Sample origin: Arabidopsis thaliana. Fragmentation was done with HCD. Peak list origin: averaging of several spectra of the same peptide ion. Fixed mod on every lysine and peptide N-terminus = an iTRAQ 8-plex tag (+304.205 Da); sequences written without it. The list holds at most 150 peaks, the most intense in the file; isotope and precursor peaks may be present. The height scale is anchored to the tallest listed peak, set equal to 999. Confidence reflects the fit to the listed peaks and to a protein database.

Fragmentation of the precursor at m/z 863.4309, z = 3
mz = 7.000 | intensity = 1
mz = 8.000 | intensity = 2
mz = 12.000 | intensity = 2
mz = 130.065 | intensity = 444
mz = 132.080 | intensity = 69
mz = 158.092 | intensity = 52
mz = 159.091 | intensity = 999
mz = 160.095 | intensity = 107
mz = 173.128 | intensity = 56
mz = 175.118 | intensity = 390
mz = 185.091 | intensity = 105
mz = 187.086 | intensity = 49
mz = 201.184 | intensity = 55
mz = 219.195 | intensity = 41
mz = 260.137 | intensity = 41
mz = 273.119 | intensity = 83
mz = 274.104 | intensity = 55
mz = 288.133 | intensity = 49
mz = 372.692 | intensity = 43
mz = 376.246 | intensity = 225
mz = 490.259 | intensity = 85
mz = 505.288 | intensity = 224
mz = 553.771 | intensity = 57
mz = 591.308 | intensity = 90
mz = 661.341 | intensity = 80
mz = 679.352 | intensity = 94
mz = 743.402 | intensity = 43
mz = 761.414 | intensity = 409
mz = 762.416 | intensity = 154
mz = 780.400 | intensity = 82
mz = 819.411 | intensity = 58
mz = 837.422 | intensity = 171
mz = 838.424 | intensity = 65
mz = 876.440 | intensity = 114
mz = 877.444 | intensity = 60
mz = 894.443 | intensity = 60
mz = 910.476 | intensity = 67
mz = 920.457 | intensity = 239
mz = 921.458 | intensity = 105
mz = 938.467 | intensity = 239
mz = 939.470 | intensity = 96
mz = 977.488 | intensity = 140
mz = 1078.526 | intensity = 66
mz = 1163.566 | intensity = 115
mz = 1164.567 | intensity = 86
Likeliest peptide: AESSTGTWTTVWTDGLTSLDR - firm
Chemical formula: C105[13C]7H174N29[15N]O40
Share of listed intensity explained: 83%
Cleavages seen: 13 of 20
Organism: Arabidopsis thaliana
Peak identities:
m/z 158.092: y1-NH3+
m/z 159.091: immonium W
m/z 160.095: immonium W 13C
m/z 175.118: y1+
m/z 260.137: int TW-CO
m/z 273.119: y2-NH3+
m/z 274.104: int TDG
m/z 288.133: int TW
m/z 372.692: y7-NH3++
m/z 376.246: b1+
m/z 490.259: y4+
m/z 505.288: b2+
m/z 591.308: y5+
m/z 661.341: b4-H2O+
m/z 679.352: b4+
m/z 743.402: y7-H2O+
m/z 761.414: y7+
m/z 762.416: y7+ 13C
m/z 780.400: b5+
m/z 819.411: b6-H2O+
m/z 837.422: b6+
m/z 838.424: b6+ 13C
m/z 876.440: y8+
m/z 877.444: y8+ 13C
m/z 910.476: a7+
m/z 920.457: b7-H2O+
m/z 921.458: b7-H2O+ 13C
m/z 938.467: b7+
m/z 939.470: b7+ 13C
m/z 977.488: y9+
m/z 1163.566: y10+
m/z 1164.567: y10+ 13C